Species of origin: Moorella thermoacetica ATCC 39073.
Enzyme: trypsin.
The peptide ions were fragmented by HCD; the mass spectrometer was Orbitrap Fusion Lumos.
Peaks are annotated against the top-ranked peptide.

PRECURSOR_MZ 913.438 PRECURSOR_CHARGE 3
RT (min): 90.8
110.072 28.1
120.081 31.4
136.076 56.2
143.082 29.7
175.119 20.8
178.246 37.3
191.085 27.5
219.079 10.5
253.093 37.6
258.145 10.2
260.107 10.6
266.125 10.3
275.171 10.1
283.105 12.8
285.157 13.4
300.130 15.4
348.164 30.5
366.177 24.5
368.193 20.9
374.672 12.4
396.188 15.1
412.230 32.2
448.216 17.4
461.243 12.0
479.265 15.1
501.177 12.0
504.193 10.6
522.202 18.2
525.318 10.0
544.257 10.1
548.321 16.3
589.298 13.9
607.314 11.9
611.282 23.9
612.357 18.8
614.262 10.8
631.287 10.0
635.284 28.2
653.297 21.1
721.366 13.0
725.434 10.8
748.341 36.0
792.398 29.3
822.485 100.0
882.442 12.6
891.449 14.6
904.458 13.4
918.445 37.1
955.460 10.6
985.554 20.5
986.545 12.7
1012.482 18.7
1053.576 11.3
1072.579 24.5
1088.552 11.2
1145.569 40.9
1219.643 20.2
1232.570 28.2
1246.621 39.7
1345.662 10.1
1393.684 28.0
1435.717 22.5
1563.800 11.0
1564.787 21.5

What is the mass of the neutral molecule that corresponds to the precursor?
Evaluating 3 × (m/z − 1.00728) gives 2737.292 Da.

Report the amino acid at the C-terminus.
That is lysine (K).

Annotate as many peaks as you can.
y2 (275.171), y3 (412.230), y4 (525.318), y5 (612.357), y6 (725.434), y7 (822.485), y8 (985.554), y9 (1072.579), y10 (1219.643), y12 (1435.717), y13 (1564.787), b2 (219.079), b6 (631.287), b22^2 (1232.570), y2-NH3 (258.145), b5-NH3 (501.177), b6-NH3 (614.262), a2 (191.085), internal GNI (285.157), internal QGN (300.130), internal SYPL (461.243), internal PLSLH (548.321), H immonium (110.072), F immonium (120.081), Y immonium (136.076)

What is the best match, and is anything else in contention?
SMQGNIMQGNIESEFSYPLSLHQK
Reliability: 99%

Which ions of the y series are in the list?
y2, y3, y4, y5, y6, y7, y8, y9, y10, y12 and y13.

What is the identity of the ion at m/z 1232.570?
The m/z 1232.570 peak is b22^2, meaning the first 22 residues (SMQGNIMQGNIESEFSYPLSLH), charge 2+.

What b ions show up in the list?
b2, b6 and b22.

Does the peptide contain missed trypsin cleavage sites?
No site was missed.